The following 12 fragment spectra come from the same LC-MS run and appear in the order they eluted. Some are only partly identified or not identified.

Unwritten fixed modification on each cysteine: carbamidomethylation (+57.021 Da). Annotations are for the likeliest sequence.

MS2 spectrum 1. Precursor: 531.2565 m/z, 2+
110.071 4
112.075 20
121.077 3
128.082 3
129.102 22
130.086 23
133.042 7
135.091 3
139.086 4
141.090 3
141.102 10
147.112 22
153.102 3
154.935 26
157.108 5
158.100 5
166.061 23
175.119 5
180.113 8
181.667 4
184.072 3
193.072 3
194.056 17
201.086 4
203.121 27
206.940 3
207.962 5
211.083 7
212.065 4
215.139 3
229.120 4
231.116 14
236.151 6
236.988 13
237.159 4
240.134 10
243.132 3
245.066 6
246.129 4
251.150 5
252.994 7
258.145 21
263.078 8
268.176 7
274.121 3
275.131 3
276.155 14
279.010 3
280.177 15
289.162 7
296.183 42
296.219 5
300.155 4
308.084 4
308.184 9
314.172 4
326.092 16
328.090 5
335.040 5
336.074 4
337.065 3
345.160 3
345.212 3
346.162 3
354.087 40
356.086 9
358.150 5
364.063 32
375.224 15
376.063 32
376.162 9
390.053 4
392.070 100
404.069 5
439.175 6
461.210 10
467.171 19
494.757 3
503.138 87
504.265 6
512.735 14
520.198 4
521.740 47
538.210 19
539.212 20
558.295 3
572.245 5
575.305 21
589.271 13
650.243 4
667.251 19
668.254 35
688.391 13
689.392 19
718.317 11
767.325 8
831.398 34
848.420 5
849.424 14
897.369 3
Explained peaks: 175.119 y1, 289.162 y3, 461.210 y5, 589.271 y6, 718.317 y7, 831.398 y8, 231.116 b2, 157.108 y1-H2O, 572.245 y6-NH3, 203.121 a2
Rank 1: MVLEQGDGGR, good
Formula: C42H72N14O16S; Precursor neutral mass: 1060.498 Da

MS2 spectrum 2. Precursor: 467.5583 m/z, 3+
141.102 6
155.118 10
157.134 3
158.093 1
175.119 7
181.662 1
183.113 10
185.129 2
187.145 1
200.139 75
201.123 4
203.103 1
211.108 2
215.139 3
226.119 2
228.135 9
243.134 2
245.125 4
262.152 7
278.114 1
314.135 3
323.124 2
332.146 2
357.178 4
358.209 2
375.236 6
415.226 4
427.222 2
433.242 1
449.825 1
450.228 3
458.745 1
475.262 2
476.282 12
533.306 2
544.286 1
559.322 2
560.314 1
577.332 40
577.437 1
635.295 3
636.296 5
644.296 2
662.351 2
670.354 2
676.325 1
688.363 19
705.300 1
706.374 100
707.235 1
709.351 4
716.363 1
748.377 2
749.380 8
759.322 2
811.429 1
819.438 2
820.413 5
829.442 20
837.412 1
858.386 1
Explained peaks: 175.119 y1, 644.296 y6, 759.322 y7, 858.386 y8, 158.093 y1-NH3, 314.135 y6-NH3²⁺
Rank 1: TGDVAVVDGSGMHR, good
Formula: C56H93N19O21S; Precursor neutral mass: 1399.653 Da
Probable co-eluting peptide: NIETTISR, charge 2, m/z 467.25; its peaks: 228.135 b2, 262.152 y2, 357.178 b3, 375.236 y3, 476.282 y4, 577.332 y5, 706.374 y6

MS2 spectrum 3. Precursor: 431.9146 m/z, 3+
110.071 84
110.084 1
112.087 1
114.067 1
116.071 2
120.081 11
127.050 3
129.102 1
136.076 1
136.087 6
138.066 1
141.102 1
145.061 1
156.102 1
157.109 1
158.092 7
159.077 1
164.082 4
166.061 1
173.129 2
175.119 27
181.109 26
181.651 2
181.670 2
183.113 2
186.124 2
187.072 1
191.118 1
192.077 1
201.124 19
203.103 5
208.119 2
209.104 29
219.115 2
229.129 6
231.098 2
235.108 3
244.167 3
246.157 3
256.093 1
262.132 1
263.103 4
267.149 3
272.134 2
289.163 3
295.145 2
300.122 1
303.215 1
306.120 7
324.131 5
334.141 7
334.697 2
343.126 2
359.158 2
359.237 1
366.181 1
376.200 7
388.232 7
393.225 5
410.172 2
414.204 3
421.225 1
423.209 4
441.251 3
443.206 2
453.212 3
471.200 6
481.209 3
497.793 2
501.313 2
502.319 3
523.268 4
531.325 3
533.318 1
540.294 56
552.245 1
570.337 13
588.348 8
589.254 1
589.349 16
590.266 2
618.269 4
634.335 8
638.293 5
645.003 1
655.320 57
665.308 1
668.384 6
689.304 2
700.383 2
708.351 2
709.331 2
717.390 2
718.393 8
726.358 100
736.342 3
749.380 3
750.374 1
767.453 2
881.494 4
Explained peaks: 175.119 y1, 303.215 y2, 531.325 y4, 668.384 y5, 334.697 y5²⁺, 767.453 y6, 881.494 y7, 441.251 y7²⁺, 497.793 y8²⁺, 533.318 y9²⁺, 157.109 y1-H2O, 158.092 y1-NH3, 201.124 a2, 110.071 imm. H, 112.087 imm. R-NH3
Rank 1: LDALNVHEVKR, firm
Formula: C56H96N18O17; Precursor neutral mass: 1292.722 Da
Probable co-eluting peptide: HADFFAR, charge 2, m/z 432.21; its peaks: 209.104 b2, 246.157 y2, 324.131 b3, 393.225 y3, 471.200 b4, 540.294 y4, 618.269 b5, 655.320 y5, 689.304 b6, 726.358 y6

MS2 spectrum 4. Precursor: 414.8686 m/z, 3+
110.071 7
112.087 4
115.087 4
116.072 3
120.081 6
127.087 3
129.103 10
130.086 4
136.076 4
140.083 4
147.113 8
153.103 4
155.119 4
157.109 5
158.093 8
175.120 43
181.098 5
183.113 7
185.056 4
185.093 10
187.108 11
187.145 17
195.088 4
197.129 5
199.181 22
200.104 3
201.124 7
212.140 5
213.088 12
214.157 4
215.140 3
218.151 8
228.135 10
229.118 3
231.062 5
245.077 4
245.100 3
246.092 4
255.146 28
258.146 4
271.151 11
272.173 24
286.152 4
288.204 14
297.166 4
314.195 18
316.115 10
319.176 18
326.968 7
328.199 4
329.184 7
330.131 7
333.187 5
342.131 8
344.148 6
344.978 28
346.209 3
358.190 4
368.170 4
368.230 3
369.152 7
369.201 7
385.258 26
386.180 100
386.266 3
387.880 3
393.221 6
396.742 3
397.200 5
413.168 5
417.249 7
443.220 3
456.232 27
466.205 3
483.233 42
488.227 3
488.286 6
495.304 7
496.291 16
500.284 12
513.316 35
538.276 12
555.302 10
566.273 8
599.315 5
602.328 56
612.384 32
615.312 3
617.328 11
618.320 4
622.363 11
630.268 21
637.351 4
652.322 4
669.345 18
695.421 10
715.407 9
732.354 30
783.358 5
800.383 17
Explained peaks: 175.120 y1, 369.201 y3, 456.232 y4, 555.302 y5, 669.345 y6, 800.383 y7, 229.118 b2, 344.148 b3, 157.109 y1-H2O, 158.093 y1-NH3, 538.276 y5-NH3, 652.322 y6-NH3, 783.358 y7-NH3, 201.124 a2, 110.071 imm. H, 112.087 imm. R-NH3
Rank 1: IDDVMNVSGHR, firm
Formula: C50H83N17O18S; Precursor neutral mass: 1241.584 Da
Probable co-eluting peptide: RNDPM(+15.99)VQIPR, charge 3, m/z 414.55; its peaks: 271.151 b2, 272.173 y2, 385.258 y3, 386.180 b3, 483.233 b4, 513.316 y4, 612.384 y5, 630.268 b5

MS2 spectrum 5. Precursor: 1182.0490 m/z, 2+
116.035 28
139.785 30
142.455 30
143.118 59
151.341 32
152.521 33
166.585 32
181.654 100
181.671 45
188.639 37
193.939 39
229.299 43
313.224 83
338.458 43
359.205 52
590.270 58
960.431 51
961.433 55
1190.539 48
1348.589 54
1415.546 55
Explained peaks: 359.205 y3, 590.270 y5, 960.431 y10, 1348.589 y14, 143.118 a2, 961.433 y10+i
Rank 1: VAGIAADTGSATGTETGGAGQCAPSR, tentative
Precursor neutral mass: 2362.083 Da

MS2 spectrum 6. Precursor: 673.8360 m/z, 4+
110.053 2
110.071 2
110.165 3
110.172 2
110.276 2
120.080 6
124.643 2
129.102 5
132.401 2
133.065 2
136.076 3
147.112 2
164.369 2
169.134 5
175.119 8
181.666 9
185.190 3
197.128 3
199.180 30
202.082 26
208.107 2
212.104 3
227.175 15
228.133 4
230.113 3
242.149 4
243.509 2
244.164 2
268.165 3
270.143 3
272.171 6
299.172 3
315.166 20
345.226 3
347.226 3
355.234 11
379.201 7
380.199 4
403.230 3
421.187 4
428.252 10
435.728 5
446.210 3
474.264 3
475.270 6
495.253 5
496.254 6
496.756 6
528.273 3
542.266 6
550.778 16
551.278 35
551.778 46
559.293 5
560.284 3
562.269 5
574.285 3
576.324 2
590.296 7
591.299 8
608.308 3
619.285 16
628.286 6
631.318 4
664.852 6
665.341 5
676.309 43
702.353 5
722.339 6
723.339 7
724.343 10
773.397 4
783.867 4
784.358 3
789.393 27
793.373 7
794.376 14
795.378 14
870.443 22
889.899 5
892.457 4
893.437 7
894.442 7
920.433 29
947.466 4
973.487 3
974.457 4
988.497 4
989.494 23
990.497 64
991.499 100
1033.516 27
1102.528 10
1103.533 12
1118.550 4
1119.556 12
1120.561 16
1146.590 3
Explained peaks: 175.119 y1, 560.284 y5, 631.318 y6, 702.353 y7, 773.397 y8, 870.443 y9, 435.728 y9²⁺, 299.172 b4, 628.286 b7, 542.266 y5-H2O
Rank 1: AGAVEAEPAAGAGEQVSVEVPAAAENAAR, good
Formula: C112H182N34O43; Precursor neutral mass: 2691.315 Da
Probable co-eluting peptide: SNILMLGPTGCGK, charge 2, m/z 674.34; its peaks: 147.112 y1, 202.082 b2, 315.166 b3, 421.187 y4, 428.252 b4, 559.293 b5, 619.285 y6, 676.309 y7, 789.393 y8, 920.433 y9, 1033.516 y10

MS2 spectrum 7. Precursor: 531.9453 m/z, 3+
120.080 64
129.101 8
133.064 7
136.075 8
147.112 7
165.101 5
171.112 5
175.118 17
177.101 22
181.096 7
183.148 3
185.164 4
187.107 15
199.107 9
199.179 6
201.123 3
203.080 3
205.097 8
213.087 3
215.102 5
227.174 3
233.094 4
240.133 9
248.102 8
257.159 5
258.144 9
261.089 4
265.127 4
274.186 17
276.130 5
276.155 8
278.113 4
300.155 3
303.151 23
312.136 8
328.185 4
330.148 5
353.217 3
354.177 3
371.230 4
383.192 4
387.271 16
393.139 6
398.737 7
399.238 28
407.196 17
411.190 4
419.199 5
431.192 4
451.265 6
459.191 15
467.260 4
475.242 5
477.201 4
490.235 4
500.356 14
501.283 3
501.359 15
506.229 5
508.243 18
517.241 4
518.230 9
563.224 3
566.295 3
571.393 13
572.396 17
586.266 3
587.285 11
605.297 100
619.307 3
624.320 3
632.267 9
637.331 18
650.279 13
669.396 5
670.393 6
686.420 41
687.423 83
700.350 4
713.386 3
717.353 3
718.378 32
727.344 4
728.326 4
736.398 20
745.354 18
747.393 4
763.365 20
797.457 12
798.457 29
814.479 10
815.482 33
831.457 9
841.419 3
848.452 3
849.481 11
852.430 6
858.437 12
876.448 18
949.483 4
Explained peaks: 147.112 y1, 276.155 y2, 407.196 y3, 508.243 y4, 605.297 y5, 303.151 y5²⁺, 718.378 y6, 831.457 y7, 258.144 b2, 650.279 b5, 763.365 b6, 876.448 b7, 129.101 y1-H2O, 490.235 y4-H2O, 587.285 y5-H2O, 240.133 b2-H2O, 354.177 b3-H2O, 517.241 b4-H2O, 518.230 b4-NH3, 632.267 b5-H2O, 745.354 b6-H2O, 858.437 b7-H2O, 848.452 a7, 312.136 internal PTM-H2O, 330.148 internal PTM, 393.139 internal NYD, 459.191 internal PTME, 136.075 imm. Y
Rank 1: EKNYDLLLPTMEK, firm
Formula: C71H116N16O23S; Precursor neutral mass: 1592.814 Da
Probable co-eluting peptide: DVIVADYLR, charge 2, m/z 532.29; its peaks: 175.118 y1, 215.102 b2, 328.185 b3, 451.265 y3, 566.295 y4, 637.331 y5, 736.398 y6, 849.481 y7

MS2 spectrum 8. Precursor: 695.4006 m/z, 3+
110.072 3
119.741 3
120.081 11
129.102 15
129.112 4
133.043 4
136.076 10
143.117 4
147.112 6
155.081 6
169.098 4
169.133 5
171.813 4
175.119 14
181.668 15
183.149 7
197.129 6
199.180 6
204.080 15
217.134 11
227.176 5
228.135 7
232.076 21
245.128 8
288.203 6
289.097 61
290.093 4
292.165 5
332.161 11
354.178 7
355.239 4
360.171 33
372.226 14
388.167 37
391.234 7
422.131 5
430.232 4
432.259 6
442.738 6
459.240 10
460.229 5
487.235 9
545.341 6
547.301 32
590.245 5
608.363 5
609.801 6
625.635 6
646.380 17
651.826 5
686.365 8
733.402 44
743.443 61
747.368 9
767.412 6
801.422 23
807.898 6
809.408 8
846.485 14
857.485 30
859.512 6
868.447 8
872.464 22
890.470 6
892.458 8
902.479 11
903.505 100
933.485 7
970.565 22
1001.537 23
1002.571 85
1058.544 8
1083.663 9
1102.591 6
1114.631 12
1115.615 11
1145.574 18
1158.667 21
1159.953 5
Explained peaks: 175.119 y1, 432.259 y4, 545.341 y5, 646.380 y6, 743.443 y7, 372.226 y7²⁺, 857.485 y8, 970.565 y9, 1083.663 y10, 292.165 b2, 391.234 b3, 902.479 b9, 1001.537 b10, 1114.631 b11, 245.128 y2-NH3, 442.738 b9-H2O²⁺, 903.505 b18-NH3²⁺, 354.178 internal PANA, 129.112 imm. R, 136.076 imm. Y
Rank 1: YKVPANASAVILNPTLVASR, firm
Formula: C94H158N26O27; Precursor neutral mass: 2083.180 Da
Probable co-eluting peptide: CAGVVGISVPFAGR, charge 2, m/z 695.37; its peaks: 232.076 b2, 289.097 b3, 388.167 b4, 487.235 b5, 547.301 y5, 733.402 y7, 846.485 y8, 1002.571 y10, 1158.667 y12

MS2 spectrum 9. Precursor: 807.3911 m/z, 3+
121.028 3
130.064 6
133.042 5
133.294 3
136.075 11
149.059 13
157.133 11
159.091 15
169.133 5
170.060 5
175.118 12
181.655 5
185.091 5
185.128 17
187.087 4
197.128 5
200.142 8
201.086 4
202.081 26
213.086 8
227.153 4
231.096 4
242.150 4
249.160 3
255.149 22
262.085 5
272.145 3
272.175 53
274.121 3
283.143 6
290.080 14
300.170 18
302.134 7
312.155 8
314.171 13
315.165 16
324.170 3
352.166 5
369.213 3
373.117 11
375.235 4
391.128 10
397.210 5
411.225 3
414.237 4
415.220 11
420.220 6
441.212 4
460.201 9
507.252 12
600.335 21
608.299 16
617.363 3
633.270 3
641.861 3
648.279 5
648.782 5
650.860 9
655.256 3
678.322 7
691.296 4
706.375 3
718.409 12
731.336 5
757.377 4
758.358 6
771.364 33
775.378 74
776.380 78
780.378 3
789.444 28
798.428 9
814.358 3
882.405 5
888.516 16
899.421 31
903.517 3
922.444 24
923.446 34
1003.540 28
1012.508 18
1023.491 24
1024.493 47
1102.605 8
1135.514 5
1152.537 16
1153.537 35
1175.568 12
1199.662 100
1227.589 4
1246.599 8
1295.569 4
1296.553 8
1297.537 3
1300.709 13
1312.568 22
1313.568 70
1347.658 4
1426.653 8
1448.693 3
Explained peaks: 175.118 y1, 420.220 y4, 507.252 y5, 608.299 y6, 771.364 y7, 899.421 y8, 1012.508 y9, 1175.568 y10, 1246.599 y11, 1347.658 y12, 1448.693 y13, 202.081 b2, 315.165 b3, 414.237 b4, 882.405 y8-NH3, 441.212 y8-H2O²⁺, 780.378 y14-NH3²⁺, 397.210 b4-NH3, 1227.589 b12-H2O, 136.075 imm. Y
Rank 1: SNIVDDSLQTTAYLQYTSGSTR, firm
Formula: C102H162N28O40; Precursor neutral mass: 2419.151 Da
Probable co-eluting peptide: LAETPVDVATLESIR, charge 2, m/z 807.44; its peaks: 185.128 b2, 314.171 b3, 375.235 y3, 415.220 b4, 617.363 y5, 718.409 y6, 789.444 y7, 888.516 y8, 1003.540 y9, 1102.605 y10, 1199.662 y11, 1300.709 y12

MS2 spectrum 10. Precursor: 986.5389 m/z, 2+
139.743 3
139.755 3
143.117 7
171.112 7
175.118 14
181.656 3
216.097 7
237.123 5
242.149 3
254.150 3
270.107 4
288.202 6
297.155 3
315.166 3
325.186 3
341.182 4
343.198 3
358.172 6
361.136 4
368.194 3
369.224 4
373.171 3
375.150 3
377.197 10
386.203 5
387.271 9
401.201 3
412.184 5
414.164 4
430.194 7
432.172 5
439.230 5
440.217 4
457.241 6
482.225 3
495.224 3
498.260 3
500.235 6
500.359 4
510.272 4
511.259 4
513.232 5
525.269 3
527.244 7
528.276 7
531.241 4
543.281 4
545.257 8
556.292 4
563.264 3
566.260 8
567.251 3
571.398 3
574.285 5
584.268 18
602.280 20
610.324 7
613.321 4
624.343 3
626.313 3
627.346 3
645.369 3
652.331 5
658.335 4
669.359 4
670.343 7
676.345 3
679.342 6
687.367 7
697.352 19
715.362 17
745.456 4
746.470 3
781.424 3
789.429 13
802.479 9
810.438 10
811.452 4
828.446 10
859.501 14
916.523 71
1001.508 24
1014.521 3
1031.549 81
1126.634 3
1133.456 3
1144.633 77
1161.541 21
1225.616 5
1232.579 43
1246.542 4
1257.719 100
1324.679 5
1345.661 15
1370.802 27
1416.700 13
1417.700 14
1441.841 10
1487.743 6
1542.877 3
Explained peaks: 175.118 y1, 288.202 y2, 387.271 y3, 500.359 y4, 571.398 y5, 745.456 y7, 802.479 y8, 859.501 y9, 916.523 y10, 1031.549 y11, 1144.633 y12, 1257.719 y13, 1370.802 y14, 1441.841 y15, 1542.877 y16, 171.112 b2, 315.166 b4, 430.194 b5, 531.241 b6, 602.280 b7, 715.362 b8, 828.446 b9, 1014.521 y11-NH3, 297.155 b4-H2O, 412.184 b5-H2O, 513.232 b6-H2O, 584.268 b7-H2O, 697.352 b8-H2O, 810.438 b9-H2O, 143.117 a2, 574.285 a7, 687.367 a8, 361.136 internal GSDT, 373.171 internal LGSD, 375.150 internal SDTA, 401.201 internal DTAI
Rank 1: GLGSDTAILLDGGGSSAIVLR, firm
Formula: C84H146N24O30; Precursor neutral mass: 1971.063 Da
Probable co-eluting peptide: VAVNTAAIACPDLLADMAR, charge 2, m/z 986.50; its peaks: 377.197 y3, 563.264 y5, 627.346 b7, 676.345 y6, 789.429 y7, 1001.508 y9, 1161.541 y10, 1232.579 y11, 1345.661 y12, 1416.700 y13, 1487.743 y14

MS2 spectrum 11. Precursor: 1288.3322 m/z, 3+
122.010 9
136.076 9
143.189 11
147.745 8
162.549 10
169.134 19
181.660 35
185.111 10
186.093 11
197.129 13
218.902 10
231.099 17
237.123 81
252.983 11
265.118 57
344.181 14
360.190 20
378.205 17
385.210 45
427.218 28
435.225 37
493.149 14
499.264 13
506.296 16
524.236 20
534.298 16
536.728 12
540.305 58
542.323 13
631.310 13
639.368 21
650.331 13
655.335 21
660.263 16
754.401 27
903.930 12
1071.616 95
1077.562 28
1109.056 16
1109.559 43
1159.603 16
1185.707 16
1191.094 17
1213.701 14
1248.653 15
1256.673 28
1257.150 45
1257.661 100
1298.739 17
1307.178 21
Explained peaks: 1071.616 y10, 1298.739 y13, 1109.056 y20²⁺, 265.118 b2, 378.205 b3, 435.225 b4, 534.298 b5, 360.190 b3-H2O, 631.310 b6-H2O, 237.123 a2, 506.296 a5, 344.181 internal TEL, 385.210 internal LGVD, 427.218 internal PVTE, 540.305 internal PVTEL, 639.368 internal PVTELV, 136.076 imm. Y, 1109.559 y20²⁺+i
Rank 1: TYLGVDPVTELVPVYPTCHYLM(+15.99)GGIPTTVTGQVLR, tentative
Precursor neutral mass: 3861.975 Da

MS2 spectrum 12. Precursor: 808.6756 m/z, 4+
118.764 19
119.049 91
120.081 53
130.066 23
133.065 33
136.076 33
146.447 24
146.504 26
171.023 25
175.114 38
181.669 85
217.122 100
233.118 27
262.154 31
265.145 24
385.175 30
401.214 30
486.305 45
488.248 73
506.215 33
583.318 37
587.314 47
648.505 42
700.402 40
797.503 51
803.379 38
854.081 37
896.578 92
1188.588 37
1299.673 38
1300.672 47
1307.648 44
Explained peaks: 401.214 y3, 488.248 y4, 587.314 y5, 700.402 y6, 1299.673 y11, 797.503 b7, 896.578 b8, 385.175 internal PTDA, 120.081 imm. F, 136.076 imm. Y, 1300.672 y11+i
Rank 1: LRPALFVVPTDAPGFSYTPIEMELVSPER, good
Formula: C149H231N35O43S; Precursor neutral mass: 3230.673 Da

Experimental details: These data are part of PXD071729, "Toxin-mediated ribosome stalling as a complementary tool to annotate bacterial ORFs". Species sampled: Mycobacterium tuberculosis H37Rv. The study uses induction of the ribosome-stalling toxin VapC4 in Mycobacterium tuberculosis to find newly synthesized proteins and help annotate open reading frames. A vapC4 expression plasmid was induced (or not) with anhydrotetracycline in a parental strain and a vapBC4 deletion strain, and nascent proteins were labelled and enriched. Proteins were digested with trypsin. The data come from Orbitrap Eclipse.